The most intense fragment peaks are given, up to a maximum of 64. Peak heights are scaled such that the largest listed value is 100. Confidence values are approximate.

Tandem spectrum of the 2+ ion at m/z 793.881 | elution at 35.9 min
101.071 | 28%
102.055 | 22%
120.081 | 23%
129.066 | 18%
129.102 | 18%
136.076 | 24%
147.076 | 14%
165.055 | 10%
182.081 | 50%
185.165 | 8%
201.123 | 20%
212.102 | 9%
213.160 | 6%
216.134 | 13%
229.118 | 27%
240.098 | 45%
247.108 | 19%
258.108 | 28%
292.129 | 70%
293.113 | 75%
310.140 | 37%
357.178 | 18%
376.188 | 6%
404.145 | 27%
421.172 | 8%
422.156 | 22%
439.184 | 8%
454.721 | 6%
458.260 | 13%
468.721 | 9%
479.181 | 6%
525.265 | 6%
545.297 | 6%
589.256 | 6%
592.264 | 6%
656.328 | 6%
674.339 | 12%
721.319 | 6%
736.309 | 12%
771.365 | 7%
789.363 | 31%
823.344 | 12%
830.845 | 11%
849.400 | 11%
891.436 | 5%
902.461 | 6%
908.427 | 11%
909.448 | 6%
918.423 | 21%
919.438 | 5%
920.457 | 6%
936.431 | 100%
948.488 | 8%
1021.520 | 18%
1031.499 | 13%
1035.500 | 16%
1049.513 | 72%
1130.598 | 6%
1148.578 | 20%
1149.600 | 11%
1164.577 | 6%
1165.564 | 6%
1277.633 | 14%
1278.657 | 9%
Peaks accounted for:
101.071	Imm-Q
102.055	Imm-E
120.081	Imm-F
136.076	Imm-Y
182.081	y1
185.165	int. IV-CO
201.123	b2
213.160	int. IV
216.134	int. SK
229.118	int. VE
240.098	int. EQ-H2O
258.108	int. EQ
292.129	y2-H2O
293.113	y2-NH3
310.140	y2
357.178	int. VEQ
376.188	int. DFI
421.172	y3-H2O
422.156	y3-NH3
439.184	y3
458.260	b4
468.721	b8(2+)
479.181	int. SEDF
525.265	b9(2+)
545.297	b5
656.328	b6-H2O
674.339	b6
771.365	b7-H2O
789.363	b7
918.423	b8-H2O
936.431	b8
1021.520	a9
1031.499	b9-H2O
1049.513	b9
1148.578	b10
1277.633	b11
First choice: ISKESEDFIVEQY
Estimated confidence: high
Lower-ranked matches: nothing close
Formula: C71H107N15O26
Share of listed intensity explained: 76%
Cleavages seen: 10 of 12
Species: Homo sapiens
Precursor neutral mass: 1585.747 Da
Specificity: one end was not made by the enzyme
Order taken from the database: I1-S2, K3-E4

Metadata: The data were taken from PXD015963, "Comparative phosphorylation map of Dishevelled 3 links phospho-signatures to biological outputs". The sample derives from Homo sapiens. Recorded for this sample: strain: HEK293T; material: cells, anti-FLAG immunoprecipitate (DVL3 gel band); genotype: FLAG-DVL3 overexpression; treatment: TTBK2 co-expression; extract: unenriched digest. The peptides result from digestion with trypsin. Precursors were fragmented using HCD; instrument: LTQ Orbitrap Elite.